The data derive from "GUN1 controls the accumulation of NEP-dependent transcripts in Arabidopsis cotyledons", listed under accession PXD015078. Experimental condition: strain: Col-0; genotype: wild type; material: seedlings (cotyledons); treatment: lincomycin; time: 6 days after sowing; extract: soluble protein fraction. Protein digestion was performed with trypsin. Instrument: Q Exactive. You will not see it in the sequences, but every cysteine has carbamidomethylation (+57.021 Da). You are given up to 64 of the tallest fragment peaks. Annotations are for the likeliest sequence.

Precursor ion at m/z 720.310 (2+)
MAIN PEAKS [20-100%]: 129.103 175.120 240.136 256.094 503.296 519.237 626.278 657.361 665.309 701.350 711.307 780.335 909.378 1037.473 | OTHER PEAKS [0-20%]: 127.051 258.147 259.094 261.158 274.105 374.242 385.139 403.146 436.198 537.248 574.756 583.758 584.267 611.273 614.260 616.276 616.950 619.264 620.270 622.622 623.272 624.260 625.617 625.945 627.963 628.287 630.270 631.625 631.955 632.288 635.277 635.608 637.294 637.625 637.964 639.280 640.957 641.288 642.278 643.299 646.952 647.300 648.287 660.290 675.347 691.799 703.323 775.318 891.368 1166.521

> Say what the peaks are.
{"y7": 909.38, "y6": 780.34, "y5": 665.31, "y8": 1037.47, "b3-H2O": 256.09, "y1": 175.12, "y8++": 519.24, "internal EK-H2O": 240.14, "precursor-H2O++": 711.31, "y4": 537.25, "a6": 632.29, "y9++": 583.76, "y3": 436.20, "b3": 274.11, "y9": 1166.52, "b11-H2O++": 624.26, "y10++": 648.29, "y9-H2O++": 574.76, "b4": 403.15, "internal EE": 259.09, "b6": 660.29, "b2-H2O": 127.05, "y10-H2O++": 639.28, "b7": 775.32, "y7-H2O": 891.37, "b6-H2O": 642.28, "y5-H2O": 647.30, "y11++": 691.80, "b4-H2O": 385.14, "internal EK": 258.15}

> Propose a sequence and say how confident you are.
  GSEEKEDQTCTR [0.99]